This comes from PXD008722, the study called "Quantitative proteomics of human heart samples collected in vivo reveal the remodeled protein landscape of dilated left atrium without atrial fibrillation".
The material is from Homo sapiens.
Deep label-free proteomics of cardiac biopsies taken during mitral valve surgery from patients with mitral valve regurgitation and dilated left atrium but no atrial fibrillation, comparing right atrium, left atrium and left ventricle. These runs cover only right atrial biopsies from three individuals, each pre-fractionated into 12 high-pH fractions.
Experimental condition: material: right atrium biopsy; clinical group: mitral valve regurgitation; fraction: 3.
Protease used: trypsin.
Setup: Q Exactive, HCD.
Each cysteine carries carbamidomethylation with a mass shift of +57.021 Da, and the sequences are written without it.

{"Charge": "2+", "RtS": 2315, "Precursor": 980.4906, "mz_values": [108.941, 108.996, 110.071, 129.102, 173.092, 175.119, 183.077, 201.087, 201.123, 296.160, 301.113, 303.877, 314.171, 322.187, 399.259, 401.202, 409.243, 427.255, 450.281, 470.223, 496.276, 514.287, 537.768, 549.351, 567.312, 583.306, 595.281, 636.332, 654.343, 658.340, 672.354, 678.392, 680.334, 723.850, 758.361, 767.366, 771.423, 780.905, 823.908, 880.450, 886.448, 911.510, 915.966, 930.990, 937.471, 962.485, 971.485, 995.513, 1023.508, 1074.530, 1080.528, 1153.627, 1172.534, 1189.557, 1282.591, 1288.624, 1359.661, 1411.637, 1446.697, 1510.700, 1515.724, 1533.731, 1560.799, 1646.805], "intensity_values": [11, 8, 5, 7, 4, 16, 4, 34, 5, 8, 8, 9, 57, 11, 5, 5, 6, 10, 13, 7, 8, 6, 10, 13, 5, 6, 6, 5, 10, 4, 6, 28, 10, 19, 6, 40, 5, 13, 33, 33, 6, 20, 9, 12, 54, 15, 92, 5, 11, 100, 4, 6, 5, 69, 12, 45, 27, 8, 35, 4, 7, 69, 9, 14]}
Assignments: 175.119 [y1], 322.187 [y2], 450.281 [y3], 549.351 [y4], 678.392 [y5], 880.450 [y7], 937.471 [y8], 1074.530 [y9], 537.768 [y9++], 1189.557 [y10], 595.281 [y10++], 1288.624 [y11], 1359.661 [y12], 680.334 [y12++], 1446.697 [y13], 723.850 [y13++], 1533.731 [y14], 767.366 [y14++], 1646.805 [y15], 823.908 [y15++], 915.966 [y17++], 201.087 [b2], 314.171 [b3], 427.255 [b4], 514.287 [b5], 672.354 [b7], 771.423 [b8], 886.448 [b9], 1023.508 [b10], 1080.528 [b11], 1282.591 [b13], 1411.637 [b14], 1510.700 [b15], 1172.534 [y10-NH3], 1515.724 [y14-H2O], 758.361 [y14-H2O++], 183.077 [b2-H2O], 296.160 [b3-H2O], 409.243 [b4-H2O], 496.276 [b5-H2O], 583.306 [b6-H2O], 654.343 [b7-H2O], 173.092 [a2], 399.259 [a4], 995.513 [a10], 971.485 [precursor-H2O++], 201.123 [internal-LS], 110.071 [Imm-H]
Sequence: EALLSSAVDHGSDEVKFR (99%)
Formula: C84H134N24O30; Calculated mass: 1958.9698 Da; Error: -1.6 ppm; Share of listed intensity explained: 87%; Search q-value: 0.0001; Residues the ladder does not order: S12-D13